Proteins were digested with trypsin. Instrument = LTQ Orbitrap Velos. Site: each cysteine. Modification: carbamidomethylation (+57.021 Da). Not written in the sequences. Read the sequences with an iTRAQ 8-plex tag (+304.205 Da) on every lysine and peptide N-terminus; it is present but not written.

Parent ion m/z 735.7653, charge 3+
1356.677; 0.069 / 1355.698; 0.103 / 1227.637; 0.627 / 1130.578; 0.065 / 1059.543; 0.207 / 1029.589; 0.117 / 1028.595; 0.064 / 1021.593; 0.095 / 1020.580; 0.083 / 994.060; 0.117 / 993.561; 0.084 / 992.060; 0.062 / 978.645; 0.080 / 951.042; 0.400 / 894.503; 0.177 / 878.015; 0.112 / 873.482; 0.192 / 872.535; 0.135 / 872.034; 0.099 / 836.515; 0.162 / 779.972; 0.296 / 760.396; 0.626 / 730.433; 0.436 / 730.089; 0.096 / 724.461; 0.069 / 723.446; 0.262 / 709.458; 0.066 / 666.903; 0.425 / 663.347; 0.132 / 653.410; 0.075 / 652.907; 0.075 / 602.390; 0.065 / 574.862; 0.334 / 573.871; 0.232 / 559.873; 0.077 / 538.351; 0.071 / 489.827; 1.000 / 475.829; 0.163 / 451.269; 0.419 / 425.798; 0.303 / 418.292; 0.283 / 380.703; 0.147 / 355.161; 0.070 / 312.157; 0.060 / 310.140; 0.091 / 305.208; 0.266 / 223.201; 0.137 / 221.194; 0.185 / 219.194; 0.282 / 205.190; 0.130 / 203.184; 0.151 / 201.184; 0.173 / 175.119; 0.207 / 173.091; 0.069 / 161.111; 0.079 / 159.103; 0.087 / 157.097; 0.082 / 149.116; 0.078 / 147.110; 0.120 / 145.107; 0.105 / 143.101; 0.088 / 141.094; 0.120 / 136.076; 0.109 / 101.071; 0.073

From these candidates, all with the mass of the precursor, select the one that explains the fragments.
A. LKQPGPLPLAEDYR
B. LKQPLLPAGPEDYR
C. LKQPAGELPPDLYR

C - LKQPAGELPPDLYR.

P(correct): 99%
Peak identities: 101.071: immonium Q | 136.076: immonium Y | 175.119: y_1 | 310.140: PPD internal | 355.161: PAGE internal | 380.703: y_6^2+ | 418.292: b_1 | 425.798: b_2^2+ | 451.269: y_3 | 489.827: b_3^2+ | 538.351: b_4^2+ | 573.871: b_5^2+ | 602.390: b_6^2+ | 663.347: y_5 | 666.903: b_7^2+ | 723.446: b_8^2+ | 730.089: p-NH3^3+ | 760.396: y_6 | 873.482: y_7 | 878.015: b_11^2+ | 894.503: y_13^2+ | 978.645: b_3 | 1059.543: y_9 | 1130.578: y_10 | 1227.637: y_11 | 1355.698: y_12